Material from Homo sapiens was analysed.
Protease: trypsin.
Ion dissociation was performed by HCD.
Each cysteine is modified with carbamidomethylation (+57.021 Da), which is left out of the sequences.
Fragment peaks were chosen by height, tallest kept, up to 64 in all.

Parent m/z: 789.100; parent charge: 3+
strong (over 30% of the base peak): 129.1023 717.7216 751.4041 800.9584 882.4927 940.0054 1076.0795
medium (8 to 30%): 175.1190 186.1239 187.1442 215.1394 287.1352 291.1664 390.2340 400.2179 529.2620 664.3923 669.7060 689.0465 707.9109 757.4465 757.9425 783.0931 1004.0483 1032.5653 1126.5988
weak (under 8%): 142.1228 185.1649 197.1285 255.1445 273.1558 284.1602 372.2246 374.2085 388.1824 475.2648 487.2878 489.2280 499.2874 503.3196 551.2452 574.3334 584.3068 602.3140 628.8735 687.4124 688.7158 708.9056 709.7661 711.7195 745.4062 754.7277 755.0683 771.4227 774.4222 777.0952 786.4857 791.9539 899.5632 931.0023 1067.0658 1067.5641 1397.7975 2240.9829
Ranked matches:
1. ITSGKDYSVSANSRIVIVTAGAR (prob. 0.99)
PTMs: none; Chemical formula: C101H173N31O34; Matched intensity: 80%
Matched peaks:
175.1190,y1+
374.2085,y4+
475.2648,y5+
574.3334,y6+
687.4124,y7+
786.4857,y8+
899.5632,y9+
628.8735,y12++
664.3923,y13++
707.9109,y14++
757.4465,y15++
800.9584,y16++
882.4927,y17++
940.0054,y18++
1004.0483,y19++
1032.5653,y20++
688.7158,y20+++
1076.0795,y21++
717.7216,y21+++
1126.5988,y22++
751.4041,y22+++
215.1394,b2+
487.2878,b5+
602.3140,b6+
1397.7975,y14-NH3+
791.9539,y16-H2O++
931.0023,y18-H2O++
1067.0658,y21-H2O++
1067.5641,y21-NH3++
197.1285,b2-H2O+
284.1602,b3-H2O+
584.3068,b6-H2O+
187.1442,a2+
783.0931,p-H2O+++
186.1239,internal-GK
255.1445,internal-SGK-H2O
273.1558,internal-SGK
388.1824,internal-SGKD
689.0465,y20+++ M+1
757.9425,y15++ M+1